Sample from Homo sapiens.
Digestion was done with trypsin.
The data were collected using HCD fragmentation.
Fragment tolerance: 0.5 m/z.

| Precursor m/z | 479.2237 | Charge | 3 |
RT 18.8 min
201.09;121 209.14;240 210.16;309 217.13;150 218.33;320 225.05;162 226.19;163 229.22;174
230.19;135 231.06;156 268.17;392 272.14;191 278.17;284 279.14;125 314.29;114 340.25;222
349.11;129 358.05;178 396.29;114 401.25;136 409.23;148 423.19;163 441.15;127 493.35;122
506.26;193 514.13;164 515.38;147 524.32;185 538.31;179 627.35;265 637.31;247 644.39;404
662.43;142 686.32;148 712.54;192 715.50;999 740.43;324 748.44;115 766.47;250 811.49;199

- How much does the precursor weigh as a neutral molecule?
  Neutral mass: 1434.649 Da; formula: (m/z − 1.00728) × 3.

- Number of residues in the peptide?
  12 residues in total.

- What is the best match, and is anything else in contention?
  HSDTTKEVEMMK - confident

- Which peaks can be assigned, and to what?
  y2 (278.17), y3 (409.23), y4 (538.31), y5 (637.31), y6 (766.47), b2 (225.05), b3 (340.25), b4 (441.15), b4-H2O (423.19), b5-H2O (524.32), b9²⁺ or a5 (514.13)

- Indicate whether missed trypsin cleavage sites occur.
  1 in total, after K6.

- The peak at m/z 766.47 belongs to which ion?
  The peak at m/z 766.47 is assigned to y6, which represents the last 6 residues (EVEMMK), charge 1+.

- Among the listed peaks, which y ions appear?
  y2, y3, y4, y5 and y6.